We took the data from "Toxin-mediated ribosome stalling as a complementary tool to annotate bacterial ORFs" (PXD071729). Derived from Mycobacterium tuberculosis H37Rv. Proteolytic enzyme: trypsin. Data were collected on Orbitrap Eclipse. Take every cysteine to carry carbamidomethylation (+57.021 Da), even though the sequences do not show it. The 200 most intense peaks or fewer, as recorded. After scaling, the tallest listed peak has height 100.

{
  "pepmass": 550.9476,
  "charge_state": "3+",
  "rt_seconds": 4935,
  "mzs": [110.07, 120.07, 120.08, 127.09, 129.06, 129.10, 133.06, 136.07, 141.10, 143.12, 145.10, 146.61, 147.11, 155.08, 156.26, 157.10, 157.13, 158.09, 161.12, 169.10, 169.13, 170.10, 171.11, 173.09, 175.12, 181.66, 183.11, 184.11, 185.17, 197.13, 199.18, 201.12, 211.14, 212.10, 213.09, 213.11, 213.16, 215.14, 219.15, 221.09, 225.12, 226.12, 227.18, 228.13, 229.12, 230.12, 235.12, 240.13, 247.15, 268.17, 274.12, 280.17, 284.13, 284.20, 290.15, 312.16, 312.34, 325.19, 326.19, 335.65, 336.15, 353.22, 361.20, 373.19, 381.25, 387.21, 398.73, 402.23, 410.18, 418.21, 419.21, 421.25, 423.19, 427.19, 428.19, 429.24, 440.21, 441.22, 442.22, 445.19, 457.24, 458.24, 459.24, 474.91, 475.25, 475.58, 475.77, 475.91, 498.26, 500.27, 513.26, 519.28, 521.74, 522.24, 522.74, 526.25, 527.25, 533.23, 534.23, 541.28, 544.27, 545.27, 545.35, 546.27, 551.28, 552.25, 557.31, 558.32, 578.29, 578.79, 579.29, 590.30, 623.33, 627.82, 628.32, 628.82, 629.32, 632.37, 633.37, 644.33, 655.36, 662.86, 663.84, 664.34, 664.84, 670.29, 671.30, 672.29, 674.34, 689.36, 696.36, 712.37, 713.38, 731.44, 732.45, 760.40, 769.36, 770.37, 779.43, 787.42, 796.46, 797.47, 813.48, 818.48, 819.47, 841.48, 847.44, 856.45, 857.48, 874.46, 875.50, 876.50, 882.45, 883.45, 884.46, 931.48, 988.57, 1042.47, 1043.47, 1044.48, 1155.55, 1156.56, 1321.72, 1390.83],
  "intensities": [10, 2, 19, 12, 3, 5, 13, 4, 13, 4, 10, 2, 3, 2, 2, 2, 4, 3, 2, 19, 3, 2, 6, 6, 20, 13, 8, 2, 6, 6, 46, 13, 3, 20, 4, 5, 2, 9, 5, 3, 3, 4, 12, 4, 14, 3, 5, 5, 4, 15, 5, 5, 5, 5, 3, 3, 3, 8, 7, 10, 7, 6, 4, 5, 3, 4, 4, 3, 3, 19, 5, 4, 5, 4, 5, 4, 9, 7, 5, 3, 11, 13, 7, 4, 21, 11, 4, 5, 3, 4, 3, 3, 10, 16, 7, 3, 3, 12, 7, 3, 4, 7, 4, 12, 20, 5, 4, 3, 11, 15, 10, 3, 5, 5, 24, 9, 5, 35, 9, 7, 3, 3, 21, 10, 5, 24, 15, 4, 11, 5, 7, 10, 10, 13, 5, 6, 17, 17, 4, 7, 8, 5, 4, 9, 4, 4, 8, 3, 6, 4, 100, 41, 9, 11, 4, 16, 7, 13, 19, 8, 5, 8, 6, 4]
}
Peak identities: 175.12 y1+ | 290.15 y2+ | 418.21 y4+ | 533.23 y5+ | 670.29 y6+ | 335.65 y6++ | 769.36 y7+ | 882.45 y8+ | 1042.47 y9+ | 521.74 y9++ | 1155.55 y10+ | 578.29 y10++ | 627.82 y11++ | 474.91 y13+++ | 229.12 b2+ | 158.09 y1-NH3+ | 201.12 a2+ | 545.27 prec-NH3+++ | 110.07 imm(H) | 336.15 y6++ isotope | 419.21 y4+ isotope | 534.23 y5+ isotope | 578.79 y10++ isotope | 579.29 y10++ 2nd isotope | 671.30 y6+ isotope | 672.29 y6+ 2nd isotope
Ranked matches:
- IDPAVICLVHDGADR (prob. 99%)
Mods: only the fixed ones
Elemental formula: C70H115N21O23S
Calculated mass: 1649.8195 Da
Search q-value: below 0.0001
From protein: NAD-capped RNA hydrolase NudC (nudC, P9WIX5)
Location: 170-184
Protein's organism: Mycobacterium tuberculosis
Measured neutral mass: 1649.821 Da
Residues whose order the peaks leave open: I1-D2, P3-A4, G12-A13
Apparently also in the isolation window: LLGSVSSGLLR [z=2] - 227.18 b2+ | 284.20 b3+ | 632.37 y6+ | 731.44 y7+ | 818.48 y8+ | 875.50 y9+